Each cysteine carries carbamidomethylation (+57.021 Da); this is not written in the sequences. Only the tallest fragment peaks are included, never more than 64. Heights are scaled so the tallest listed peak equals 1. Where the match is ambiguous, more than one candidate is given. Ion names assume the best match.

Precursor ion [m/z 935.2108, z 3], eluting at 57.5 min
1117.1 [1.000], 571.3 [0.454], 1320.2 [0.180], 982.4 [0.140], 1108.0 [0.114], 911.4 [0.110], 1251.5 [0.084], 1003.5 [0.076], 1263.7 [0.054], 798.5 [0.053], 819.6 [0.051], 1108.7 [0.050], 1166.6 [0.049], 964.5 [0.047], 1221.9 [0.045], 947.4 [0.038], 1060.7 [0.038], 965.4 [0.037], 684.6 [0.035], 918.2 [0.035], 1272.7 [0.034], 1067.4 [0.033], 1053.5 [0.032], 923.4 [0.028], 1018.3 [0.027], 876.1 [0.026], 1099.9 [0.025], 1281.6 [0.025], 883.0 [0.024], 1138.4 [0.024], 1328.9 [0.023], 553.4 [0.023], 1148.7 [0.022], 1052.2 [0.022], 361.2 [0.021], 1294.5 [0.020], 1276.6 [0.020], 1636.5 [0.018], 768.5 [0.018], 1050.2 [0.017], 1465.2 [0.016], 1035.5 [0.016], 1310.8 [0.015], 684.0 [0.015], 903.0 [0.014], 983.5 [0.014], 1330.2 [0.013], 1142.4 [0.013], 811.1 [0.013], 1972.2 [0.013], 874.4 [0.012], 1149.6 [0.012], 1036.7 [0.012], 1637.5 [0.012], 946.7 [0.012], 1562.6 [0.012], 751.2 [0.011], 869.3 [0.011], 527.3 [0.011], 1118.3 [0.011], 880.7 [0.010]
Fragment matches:
- y3, 361.2
- y5-H2O, 553.4
- y5, 571.3
- y7, 798.5
- y14^2+, 819.6
- y15^2+, 876.1
- b16^2+, 883.0
- y16^2+ or y8, 911.4
- b17^2+, 947.4
- b9-H2O, 964.5
- b9, 982.4
- b9 M+1, 983.5
- b18^2+, 1003.5
- b10, 1053.5
- b19^2+, 1060.7
- b20-H2O^2+, 1108.0
- b20^2+, 1117.1
- b11, 1166.6
- b12, 1294.5
- b24-H2O^2+, 1320.2
Assignment: QLGIENITIAIQDLNQQLNIPLTLK
Confidence in the match: highly likely
Formula: C125H215N33O39 | Precursor mass error: +8.9 ppm | Share of listed intensity explained: 73% | Cleavages seen: 10 of 24 | From protein: Iron-containing alcohol dehydrogenase (FXB42_01820, A0A5D0WWM4) | Neutral mass: 2802.611 Da | Residues the ladder does not order: Q1-I9, D13-Q16, P21-L22, T23-K25

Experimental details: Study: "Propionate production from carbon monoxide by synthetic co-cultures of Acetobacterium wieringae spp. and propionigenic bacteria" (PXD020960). The study's record names Acetobacterium wieringae and Anaerotignum neopropionicum DSM 3847. Conditions of this sample: strain: Acetobacterium wieringae strain JM + Anaerotignum neopropionicum DSM 3847; material: cell pellet; treatment: carbon monoxide with 20 mM acetate; medium: basal medium with 1 mM formate, 0.1 g/L yeast extract, 20 mM acetate, CO/N2/CO2 (50:30:20) headspace; time: day 4; extract: SDS lysate, in-gel trypsin digest; fraction: gel slice 2. Protein cleavage by trypsin. Instrument: LTQ Orbitrap; fragmentation: CID. Fragment masses are of low resolution, good to about 0.5 m/z.